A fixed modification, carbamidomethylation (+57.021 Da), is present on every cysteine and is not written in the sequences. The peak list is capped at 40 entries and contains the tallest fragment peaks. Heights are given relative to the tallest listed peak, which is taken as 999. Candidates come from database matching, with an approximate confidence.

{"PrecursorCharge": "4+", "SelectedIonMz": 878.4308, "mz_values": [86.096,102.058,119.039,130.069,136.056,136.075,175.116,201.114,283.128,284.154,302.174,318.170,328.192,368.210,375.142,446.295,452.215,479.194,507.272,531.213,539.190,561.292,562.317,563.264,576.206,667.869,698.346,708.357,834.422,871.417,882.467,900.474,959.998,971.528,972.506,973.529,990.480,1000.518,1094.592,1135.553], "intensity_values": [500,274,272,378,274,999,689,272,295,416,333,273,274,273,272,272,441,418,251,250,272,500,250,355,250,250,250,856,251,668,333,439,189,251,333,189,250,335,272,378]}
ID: STIFVQSHVPEHAQLGWALNCYTYFGELSR - 60%; none of these - 40%
Neutral mass: 3509.694 Da
Ions assigned: 86.10 -> L/I immonium; 136.08 -> Y immonium; 175.12 -> y1; 284.15 -> b3-H2O; 302.17 -> b3; 561.29 -> y5; 708.36 -> y6; 871.42 -> y7

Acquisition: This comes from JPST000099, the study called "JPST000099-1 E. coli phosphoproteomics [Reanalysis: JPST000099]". Sample: Escherichia coli. Sample details: extract: phosphopeptide enrichment. Enzyme used for proteolysis: trypsin. Source instrument: TripleTOF 5600.